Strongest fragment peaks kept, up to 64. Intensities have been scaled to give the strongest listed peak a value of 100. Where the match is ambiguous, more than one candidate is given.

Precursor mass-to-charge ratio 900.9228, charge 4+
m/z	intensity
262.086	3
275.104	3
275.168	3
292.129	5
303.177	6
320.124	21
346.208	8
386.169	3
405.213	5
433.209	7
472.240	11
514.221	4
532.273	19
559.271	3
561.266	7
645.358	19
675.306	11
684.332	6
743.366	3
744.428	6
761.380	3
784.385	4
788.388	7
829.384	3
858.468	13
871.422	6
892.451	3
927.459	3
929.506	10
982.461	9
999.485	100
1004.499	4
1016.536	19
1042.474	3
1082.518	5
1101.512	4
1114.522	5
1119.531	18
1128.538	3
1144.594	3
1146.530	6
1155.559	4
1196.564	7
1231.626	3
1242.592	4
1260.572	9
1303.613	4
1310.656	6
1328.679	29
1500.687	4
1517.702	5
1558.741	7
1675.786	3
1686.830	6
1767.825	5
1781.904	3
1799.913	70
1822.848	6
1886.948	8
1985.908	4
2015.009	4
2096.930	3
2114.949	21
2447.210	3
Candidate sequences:
#1 ADAQQNKFNKDQQ[+0.9840]SAFYEILNM[+15.9949]PNLNEEQR, 0.40
#2 ADAQQNKFNKDQ[+0.9840]QSAFYEILNM[+15.9949]PNLNEEQR, 0.30
#3 ADAQQNKFN[+0.9840]KDQQSAFYEILNM[+15.9949]PNLNEEQR, 0.15
#4 ADAQQN[+0.9840]KFNKDQQSAFYEILNM[+15.9949]PNLNEEQR, 0.15
Source protein: Immunoglobulin G-binding protein A (spa, P38507); Protein positions: 93-122; Neutral mass: 3599.662 Da
Marked peaks under the best match: y2 = 303.18 | b4 = 386.17 | b5 = 514.22 | b15 3+ = 559.27 | y4 = 561.27 | y5 = 675.31 | y6 = 788.39 | b15-H2O 2+ = 829.38 | y8-NH3 = 982.46 | y8 = 999.49 | y17 2+ = 1042.47 | b19 2+ = 1114.52 | b10-NH3 = 1128.54 | y9 = 1146.53 | y10-CH4SO = 1196.56 | b11-H2O = 1242.59 | b11 = 1260.57 | b13-NH3 = 1500.69 | b13 = 1517.70 | b15 = 1675.79 | b16 = 1822.85 | b17 = 1985.91 | b18-H2O = 2096.93 | b18 = 2114.95

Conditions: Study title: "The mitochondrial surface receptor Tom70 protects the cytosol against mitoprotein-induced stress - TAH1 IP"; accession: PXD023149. Taxon: Saccharomyces cerevisiae. Sample conditions: material: cell lysate; extract: GFP-Trap immunoprecipitate. Peptides were produced with trypsin as the protease. Data were collected on Q Exactive HF. Note that fragments of known charge are reported as if singly charged.